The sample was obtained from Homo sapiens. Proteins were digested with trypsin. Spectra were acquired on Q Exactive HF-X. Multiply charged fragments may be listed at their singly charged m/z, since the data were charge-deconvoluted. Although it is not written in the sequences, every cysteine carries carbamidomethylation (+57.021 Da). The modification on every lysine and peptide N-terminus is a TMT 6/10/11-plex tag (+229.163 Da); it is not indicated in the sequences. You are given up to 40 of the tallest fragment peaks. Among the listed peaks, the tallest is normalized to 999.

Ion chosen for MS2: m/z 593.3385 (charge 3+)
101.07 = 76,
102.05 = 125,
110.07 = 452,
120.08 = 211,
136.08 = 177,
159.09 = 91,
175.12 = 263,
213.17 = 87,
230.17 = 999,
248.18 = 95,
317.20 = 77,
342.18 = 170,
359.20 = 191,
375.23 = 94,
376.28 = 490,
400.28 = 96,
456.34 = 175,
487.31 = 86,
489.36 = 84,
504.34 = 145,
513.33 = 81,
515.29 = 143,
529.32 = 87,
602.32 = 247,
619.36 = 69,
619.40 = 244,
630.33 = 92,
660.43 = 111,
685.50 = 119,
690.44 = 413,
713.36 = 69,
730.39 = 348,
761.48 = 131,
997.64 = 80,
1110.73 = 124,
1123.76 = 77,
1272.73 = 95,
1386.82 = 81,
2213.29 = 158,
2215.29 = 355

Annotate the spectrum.
175.12 -> y1 +R, 359.20 -> y3 +PS, 515.29 -> y5 +GV, 602.32 -> y6 +S, 730.39 -> y7 +Q, 456.34 -> b2 +LI, 619.40 -> b3 +Y, 690.44 -> b4 +A, 761.48 -> b5 +A, 342.18 -> y3-NH3, 713.36 -> y7-NH3, 101.07 -> Imm-Q, 136.08 -> Imm-Y, 230.17 -> intact tag

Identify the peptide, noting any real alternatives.
LIYAASSLQSGVPSR (near certain)

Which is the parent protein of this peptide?
Immunoglobulin kappa variable 1D-12 (IGKV1D-12, P01611), residues 69 to 83 (not unique: other genes encoding it, 6).

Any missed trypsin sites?
None.